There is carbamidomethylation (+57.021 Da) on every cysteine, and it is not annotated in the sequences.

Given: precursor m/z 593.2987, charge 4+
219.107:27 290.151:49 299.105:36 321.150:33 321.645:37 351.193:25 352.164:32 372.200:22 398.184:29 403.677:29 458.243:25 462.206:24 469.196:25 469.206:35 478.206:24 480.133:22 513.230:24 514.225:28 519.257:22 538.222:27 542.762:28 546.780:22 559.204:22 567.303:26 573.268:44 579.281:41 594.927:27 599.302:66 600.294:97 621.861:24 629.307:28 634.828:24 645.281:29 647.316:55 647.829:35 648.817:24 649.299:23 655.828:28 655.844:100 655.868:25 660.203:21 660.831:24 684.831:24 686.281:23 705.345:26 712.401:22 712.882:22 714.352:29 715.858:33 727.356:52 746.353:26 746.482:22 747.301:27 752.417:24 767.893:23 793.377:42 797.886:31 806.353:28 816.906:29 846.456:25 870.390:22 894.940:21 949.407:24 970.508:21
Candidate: FAAVNSNNEIIITDFHNHSVK
Estimated probability: 0.90
Runners-up: none found
Calculated monoisotopic mass: 2369.1764 Da
Backbone bonds with an ion: 5 of 20
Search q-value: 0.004
Protein match: Tripartite motif-containing protein 2 (TRIM2, Q9C040)
Peptide ends: one end was not made by the enzyme
Residues whose order the peaks leave open: F1-A3, V4-E9, T13-K21
Fragment ions:
- 290.151: b(3)
- 542.762: y(9)(2+)
- 573.268: b(6)-NH3
- 599.302: y(10)(2+)
- 655.844: y(11)(2+)
- 712.401: y(12)(2+)
- 767.893: y(13)-H2O(2+)

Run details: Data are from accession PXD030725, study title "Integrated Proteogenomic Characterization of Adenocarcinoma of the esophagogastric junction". The sample originates from Homo sapiens. Sample conditions: material: esophagogastric junction tissue. Cleaved with trypsin. Measured on autoflex.